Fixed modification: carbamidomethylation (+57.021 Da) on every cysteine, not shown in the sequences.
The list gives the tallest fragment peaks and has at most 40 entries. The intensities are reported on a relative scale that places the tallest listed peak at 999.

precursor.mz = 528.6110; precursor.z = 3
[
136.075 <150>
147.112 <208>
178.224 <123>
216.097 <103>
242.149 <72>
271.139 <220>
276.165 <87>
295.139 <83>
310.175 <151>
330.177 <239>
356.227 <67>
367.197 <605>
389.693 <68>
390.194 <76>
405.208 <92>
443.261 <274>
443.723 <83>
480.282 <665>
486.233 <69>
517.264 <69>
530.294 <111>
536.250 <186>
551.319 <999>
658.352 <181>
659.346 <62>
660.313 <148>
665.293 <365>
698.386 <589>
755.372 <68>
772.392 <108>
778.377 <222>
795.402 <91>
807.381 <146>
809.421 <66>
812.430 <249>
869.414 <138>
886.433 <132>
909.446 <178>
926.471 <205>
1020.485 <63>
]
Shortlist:
1. SK(gg)LSQNNFALGYK	confident, 99%
Mods: a diglycine remnant of ubiquitin on K2
Formula: C70H110N20O22
Monoisotopic mass: 1582.8104 Da
Protein match: Non-selective voltage-gated ion channel VDAC3 (VDAC3, Q9Y277)
Location: 162-174
Organism: Homo sapiens
Measured neutral mass: 1582.811 Da
Fragment annotation:
136.075 imm. Y
147.112 y1
216.097 internal SQ
242.149 internal ALG
276.165 y5++
310.175 y2
330.177 b2
356.227 internal K(gg)L
367.197 y3
443.261 b3
443.723 b7++
480.282 y4
530.294 b4
551.319 y5
658.352 b5
698.386 y6
755.372 b6-NH3
772.392 b6
795.402 y7-NH3
812.430 y7
869.414 b7-NH3
886.433 b7
909.446 y8-NH3
926.471 y8

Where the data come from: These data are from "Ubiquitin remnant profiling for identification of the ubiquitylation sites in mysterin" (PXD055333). Origin (species): Homo sapiens. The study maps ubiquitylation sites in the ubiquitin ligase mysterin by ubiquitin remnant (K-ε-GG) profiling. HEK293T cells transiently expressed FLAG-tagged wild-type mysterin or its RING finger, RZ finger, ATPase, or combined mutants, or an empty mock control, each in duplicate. Experimental condition: strain: HEK293T; material: cells; genotype: mysterin RING finger mutant (H4014N) overexpression; extract: K-ε-GG ubiquitin remnant peptide enrichment. Digested with trypsin. Instrument used: Orbitrap Fusion Lumos. Fragmentation used: HCD.